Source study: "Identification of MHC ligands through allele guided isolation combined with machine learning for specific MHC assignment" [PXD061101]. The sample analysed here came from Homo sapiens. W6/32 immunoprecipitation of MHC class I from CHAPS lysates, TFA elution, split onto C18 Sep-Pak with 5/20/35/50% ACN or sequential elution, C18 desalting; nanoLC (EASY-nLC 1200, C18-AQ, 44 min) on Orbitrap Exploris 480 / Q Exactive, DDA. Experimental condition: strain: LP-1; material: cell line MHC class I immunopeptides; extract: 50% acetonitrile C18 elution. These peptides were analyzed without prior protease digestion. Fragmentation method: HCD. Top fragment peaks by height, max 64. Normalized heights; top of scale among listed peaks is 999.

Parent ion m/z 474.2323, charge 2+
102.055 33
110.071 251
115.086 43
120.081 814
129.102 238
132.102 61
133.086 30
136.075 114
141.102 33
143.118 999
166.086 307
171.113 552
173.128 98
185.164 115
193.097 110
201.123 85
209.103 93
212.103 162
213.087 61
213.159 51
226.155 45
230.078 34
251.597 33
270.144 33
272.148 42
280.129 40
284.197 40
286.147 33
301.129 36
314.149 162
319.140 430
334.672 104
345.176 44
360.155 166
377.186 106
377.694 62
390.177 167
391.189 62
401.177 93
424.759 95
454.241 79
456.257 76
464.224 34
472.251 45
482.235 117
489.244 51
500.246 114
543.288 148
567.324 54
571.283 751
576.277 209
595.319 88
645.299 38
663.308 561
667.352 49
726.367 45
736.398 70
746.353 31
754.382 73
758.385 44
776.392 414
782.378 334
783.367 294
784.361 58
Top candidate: DERVAPNF
Match confidence: almost certain, 98%
Other possibilities: none found
Mods: none
Calculated monoisotopic mass: 946.4508 Da
Mass error: -0.8 ppm
Matched intensity: 33%
Bonds covered: 5 of 7
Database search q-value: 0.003
Organism: Homo sapiens
Precursor neutral mass: 946.450 Da
Order not fixed by the main ion series: D1-R3
Interpreted peaks: 102.055 imm E, 120.081 imm F, 166.086 y_1, 280.129 y_2, 286.147 b_5²⁺, 334.672 b_6²⁺, 360.155 y_3-NH3, 401.177 b_3, 456.257 internal-ERVA, 472.251 a_4, 482.235 b_4-H2O, 500.246 b_4, 543.288 a_5, 571.283 b_5, 754.382 a_7, 782.378 b_7